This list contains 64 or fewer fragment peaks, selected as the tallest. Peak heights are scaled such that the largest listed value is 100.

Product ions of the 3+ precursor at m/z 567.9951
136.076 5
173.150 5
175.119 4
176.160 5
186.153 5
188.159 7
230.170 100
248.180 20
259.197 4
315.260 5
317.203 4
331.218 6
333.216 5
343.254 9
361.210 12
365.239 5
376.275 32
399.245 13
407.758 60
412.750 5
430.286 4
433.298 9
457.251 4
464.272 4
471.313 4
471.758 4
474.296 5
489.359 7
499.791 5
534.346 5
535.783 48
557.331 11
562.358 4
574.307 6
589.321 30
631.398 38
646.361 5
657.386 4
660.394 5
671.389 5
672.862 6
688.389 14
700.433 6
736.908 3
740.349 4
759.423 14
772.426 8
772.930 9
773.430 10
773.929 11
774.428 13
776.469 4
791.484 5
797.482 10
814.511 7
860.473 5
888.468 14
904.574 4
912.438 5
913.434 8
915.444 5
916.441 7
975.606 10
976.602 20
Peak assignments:
whole tag 230.170
a_1 333.216
b_1 361.210
y_1 376.275
y_5-NH3²⁺ 399.245
y_5²⁺ 407.758
b_2 474.296
y_8²⁺ 557.331
b_3 589.321
a_4 660.394
y_10²⁺ 671.389
b_4 688.389
y_4-NH3 700.433
b_5 759.423
y_5-NH3 797.482
y_5 814.511
a_6 860.473
b_6 888.468
First choice: (tmt)-MIDVAEPGQRK(tmt)
How sure: 0.99
Modifications: a TMT 6/10/11-plex tag on the N-terminus and a TMT 6/10/11-plex tag on K11; Monoisotopic mass: 1700.9649 Da; Backbone bonds with an ion: 7 of 10; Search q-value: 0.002; Protein: Pumilio homolog 1 (PUM1, Q14671); Protein's organism: Homo sapiens

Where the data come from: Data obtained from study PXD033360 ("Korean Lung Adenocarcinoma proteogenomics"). Sample origin: Homo sapiens. Experimental condition: material: lung tissue; clinical group: never-smoker lung adenocarcinoma without EGFR or ALK alteration; extract: tryptic peptides, high-pH reversed-phase fraction, global proteome; fraction: 22. The protein sample was treated with trypsin for digestion. Tandem mass spectra were obtained on Q Exactive by means of HCD fragmentation.